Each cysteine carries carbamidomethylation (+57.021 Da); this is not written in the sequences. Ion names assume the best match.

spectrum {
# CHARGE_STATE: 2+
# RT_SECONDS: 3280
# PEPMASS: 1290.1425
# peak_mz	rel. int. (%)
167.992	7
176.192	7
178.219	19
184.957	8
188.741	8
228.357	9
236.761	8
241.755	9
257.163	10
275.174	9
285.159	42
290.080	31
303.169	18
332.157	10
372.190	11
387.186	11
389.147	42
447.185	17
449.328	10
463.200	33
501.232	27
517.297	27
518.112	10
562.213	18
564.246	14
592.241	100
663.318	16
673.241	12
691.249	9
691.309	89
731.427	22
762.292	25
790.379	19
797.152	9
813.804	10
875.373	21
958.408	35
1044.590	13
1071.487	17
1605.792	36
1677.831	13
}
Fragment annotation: [(517.30, "y4"), (731.43, "y6"), (1044.59, "y9"), (1605.79, "y14"), (303.17, "b2"), (463.20, "b3"), (592.24, "b4"), (691.31, "b5"), (790.38, "b6"), (387.19, "y3-NH3"), (285.16, "b2-H2O"), (275.17, "a2"), (564.25, "a4"), (663.32, "a5"), (290.08, "int CE"), (332.16, "int PAY"), (389.15, "int CEV"), (447.19, "int PAYD"), (562.21, "int PAYDD")]
Best candidate: (+42.01)-LFCEVVIAPAYDDEAITILQEK
Reliability: 0.40

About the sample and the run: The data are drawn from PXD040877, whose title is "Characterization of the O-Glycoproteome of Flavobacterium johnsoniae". Organism of origin: Flavobacterium johnsoniae UW101. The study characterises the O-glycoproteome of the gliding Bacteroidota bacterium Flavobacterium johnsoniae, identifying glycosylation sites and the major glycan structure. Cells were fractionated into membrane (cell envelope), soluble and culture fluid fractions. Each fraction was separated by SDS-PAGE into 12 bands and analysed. Sample conditions: strain: UW101; material: soluble fraction; extract: SDS-PAGE gel bands, trypsin digest. Protease: trypsin. Acquisition was done on Orbitrap Fusion Lumos.